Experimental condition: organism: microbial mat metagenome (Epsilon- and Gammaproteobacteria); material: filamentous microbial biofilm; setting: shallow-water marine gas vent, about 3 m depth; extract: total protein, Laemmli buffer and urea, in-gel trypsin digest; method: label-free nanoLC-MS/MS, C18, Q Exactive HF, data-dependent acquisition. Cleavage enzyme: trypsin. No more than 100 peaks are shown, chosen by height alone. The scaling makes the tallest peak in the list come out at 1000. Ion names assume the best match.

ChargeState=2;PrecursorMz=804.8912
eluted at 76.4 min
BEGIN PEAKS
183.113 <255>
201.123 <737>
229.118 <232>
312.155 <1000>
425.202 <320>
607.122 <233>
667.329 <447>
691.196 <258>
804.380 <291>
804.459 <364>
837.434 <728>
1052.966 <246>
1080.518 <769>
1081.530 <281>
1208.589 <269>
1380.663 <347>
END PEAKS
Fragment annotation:
y3+ 425.202
y5+ 667.329
y7+ 837.434
y9+ 1080.518
y10+ 1208.589
y12+ 1380.663
b2+ 229.118
b3-H2O+ 312.155
a2+ 201.123
y9+ M+1 1081.530
Ranked matches:
  EVTAQDQGIELYDK, 0.90
Modified residues: none
Elemental formula: C69H109N17O27
Precursor mass error: -0.0 ppm
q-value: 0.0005
Observed mass: 1607.768 Da
Residues whose order the peaks leave open: E1-V2, T3-A4, D6-Q7, G8-I9, E10-L11, Y12-K14